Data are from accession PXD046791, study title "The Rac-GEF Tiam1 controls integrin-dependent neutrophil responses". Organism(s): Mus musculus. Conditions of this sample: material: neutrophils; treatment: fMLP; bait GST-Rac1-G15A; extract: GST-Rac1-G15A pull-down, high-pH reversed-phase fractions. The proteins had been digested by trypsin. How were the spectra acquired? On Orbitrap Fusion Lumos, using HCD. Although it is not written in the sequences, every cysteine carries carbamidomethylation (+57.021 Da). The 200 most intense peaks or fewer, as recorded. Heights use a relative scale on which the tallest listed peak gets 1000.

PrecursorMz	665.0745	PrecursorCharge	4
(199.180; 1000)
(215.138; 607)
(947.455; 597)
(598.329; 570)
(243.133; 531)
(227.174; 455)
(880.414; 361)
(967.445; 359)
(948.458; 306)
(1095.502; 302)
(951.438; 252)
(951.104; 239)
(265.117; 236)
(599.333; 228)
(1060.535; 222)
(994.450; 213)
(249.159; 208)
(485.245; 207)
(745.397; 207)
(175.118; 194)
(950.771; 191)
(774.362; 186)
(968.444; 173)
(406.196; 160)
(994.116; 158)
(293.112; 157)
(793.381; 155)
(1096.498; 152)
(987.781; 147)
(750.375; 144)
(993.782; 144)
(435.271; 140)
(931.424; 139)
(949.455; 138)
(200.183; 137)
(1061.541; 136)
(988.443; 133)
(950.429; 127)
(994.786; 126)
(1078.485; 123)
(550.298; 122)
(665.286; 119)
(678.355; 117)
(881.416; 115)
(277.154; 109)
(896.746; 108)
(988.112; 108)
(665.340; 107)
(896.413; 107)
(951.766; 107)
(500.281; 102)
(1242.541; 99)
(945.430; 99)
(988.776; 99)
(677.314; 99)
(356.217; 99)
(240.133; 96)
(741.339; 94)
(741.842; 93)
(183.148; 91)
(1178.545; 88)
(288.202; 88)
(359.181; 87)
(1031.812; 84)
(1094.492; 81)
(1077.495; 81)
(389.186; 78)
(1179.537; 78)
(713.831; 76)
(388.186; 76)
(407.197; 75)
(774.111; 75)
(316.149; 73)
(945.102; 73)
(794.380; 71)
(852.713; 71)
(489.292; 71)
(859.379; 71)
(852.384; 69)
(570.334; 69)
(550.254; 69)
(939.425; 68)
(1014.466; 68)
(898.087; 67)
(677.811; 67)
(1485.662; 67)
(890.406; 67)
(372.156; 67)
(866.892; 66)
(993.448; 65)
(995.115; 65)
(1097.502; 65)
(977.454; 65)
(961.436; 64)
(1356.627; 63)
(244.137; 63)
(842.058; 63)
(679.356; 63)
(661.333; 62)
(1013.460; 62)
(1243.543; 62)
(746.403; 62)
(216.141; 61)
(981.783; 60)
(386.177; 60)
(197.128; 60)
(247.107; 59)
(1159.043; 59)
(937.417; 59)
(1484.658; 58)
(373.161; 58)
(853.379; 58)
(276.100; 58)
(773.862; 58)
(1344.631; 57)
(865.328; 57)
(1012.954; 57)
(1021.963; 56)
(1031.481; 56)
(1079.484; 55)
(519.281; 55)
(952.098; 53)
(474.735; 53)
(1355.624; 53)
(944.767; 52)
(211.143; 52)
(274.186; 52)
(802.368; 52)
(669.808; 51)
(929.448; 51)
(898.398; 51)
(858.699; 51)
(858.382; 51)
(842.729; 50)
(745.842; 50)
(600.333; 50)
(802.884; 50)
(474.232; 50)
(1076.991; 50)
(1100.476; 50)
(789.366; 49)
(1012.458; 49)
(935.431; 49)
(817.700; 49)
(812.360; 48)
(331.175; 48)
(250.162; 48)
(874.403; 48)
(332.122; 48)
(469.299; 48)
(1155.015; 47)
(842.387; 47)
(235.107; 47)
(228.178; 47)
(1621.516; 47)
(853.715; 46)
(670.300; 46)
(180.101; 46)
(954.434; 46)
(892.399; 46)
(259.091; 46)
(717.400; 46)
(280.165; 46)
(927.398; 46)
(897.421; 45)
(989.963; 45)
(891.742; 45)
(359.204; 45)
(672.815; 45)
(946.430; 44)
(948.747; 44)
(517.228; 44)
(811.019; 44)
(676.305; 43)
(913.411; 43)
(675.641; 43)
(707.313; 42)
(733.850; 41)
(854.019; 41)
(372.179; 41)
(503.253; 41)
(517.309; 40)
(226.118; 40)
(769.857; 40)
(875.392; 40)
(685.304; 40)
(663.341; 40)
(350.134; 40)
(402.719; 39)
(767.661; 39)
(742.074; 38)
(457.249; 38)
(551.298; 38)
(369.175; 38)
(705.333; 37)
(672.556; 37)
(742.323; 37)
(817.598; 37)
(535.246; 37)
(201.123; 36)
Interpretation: NRDVLFSDLIELM(+15.99)QSSDQDFLR
Probability correct: 0.99
Other contenders: none in contention
Molecular formula: C114H181N31O40S | Explained intensity: 35% | Cleavages seen: 18 of 21 | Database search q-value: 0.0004 | Organism: Mus musculus | Precursor neutral mass: 2656.269 Da | Stretches of unproven order: N1-D3, S7-D8
Identified fragments: 175.118 y1 +R | 288.202 y2 +L | 435.271 y3 +F | 550.298 y4 +D | 678.355 y5 +Q | 793.381 y6 +D | 880.414 y7 +S | 967.445 y8 +S | 1095.502 y9 +Q | 1242.541 y10 +M(+15.99) | 1355.624 y11 +L | 1484.658 y12 +E | 386.177 b3 +NRD | 485.245 b4 +V | 598.329 b5 +L | 745.397 b6 +F | 947.455 b8 +SD | 474.232 b8^2+ | 1060.535 b9 +L | 661.333 y5-NH3 | 388.186 y6-H2O^2+ | 1077.495 y9-H2O | 1078.485 y9-NH3 | 1178.545 y10-CH4SO | 1021.963 y17-NH3^2+ | 929.448 b8-H2O | 457.249 a4 | 570.334 a5 | 717.400 a6 | 316.149 int. SDL | 332.122 int. FSD-H2O | 350.134 int. FSD | 356.217 int. LIE | 389.186 int. LM(+15.99)Q | 469.299 int. LIEL | 503.253 int. IELM(+15.99) | 474.735 b8^2+ iso1 | 551.298 y4 iso1 | 599.333 b5 iso1 | 600.333 b5 iso2 | 679.356 y5 iso1 | 746.403 b6 iso1 | 794.380 y6 iso1 | 881.416 y7 iso1 | 948.458 b8 iso1 | 949.455 b8 iso2 | 968.444 y8 iso1 | 1061.541 b9 iso1 | 1079.484 y9-NH3 iso1 | 1096.498 y9 iso1 | 1097.502 y9 iso2 | 1243.543 y10 iso1 | 1356.627 y11 iso1 | 1485.662 y12 iso1